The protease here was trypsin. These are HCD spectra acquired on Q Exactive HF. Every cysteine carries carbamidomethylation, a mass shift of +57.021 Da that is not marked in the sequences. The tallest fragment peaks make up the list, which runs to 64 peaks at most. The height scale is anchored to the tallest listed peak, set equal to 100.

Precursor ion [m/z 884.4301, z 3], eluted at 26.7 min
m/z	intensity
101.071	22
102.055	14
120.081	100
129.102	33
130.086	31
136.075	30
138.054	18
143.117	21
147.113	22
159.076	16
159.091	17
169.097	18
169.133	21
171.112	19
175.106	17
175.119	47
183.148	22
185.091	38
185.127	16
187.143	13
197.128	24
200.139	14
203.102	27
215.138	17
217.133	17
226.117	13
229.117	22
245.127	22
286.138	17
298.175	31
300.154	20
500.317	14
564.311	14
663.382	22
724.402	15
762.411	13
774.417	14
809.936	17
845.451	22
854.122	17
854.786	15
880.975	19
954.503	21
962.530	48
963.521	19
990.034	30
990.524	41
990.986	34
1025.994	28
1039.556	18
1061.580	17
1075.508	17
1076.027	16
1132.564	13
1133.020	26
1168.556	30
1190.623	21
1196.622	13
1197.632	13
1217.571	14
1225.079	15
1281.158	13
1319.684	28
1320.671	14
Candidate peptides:
* TTLADVAGCDEAKEEVGELVEFLR [99%]
Modifications: only the fixed ones | Molecular formula: C113H183N29O42S | Theoretical neutral mass: 2650.2796 Da | Precursor error: -4.2 ppm | Intensity explained: 41% | Bond coverage: 13 of 23 | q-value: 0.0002 | Stretches of unproven order: A7-A12, G17-L19, E21-L23
Matched peaks:
y1: 175.119
y4: 564.311
y5: 663.382
y8: 962.530
y9: 1061.580
y10: 1190.623
y11: 1319.684
y12²⁺: 724.402
y18²⁺: 1025.994
y19²⁺: 1075.508
y20²⁺: 1133.020
y21²⁺: 1168.556
y22²⁺: 1225.079
b2: 203.102
b2-H2O: 185.091
b3-H2O: 298.175
a2: 175.106
internal-ADV: 286.138
internal-LAD: 300.154
immonium E: 102.055
immonium F: 120.081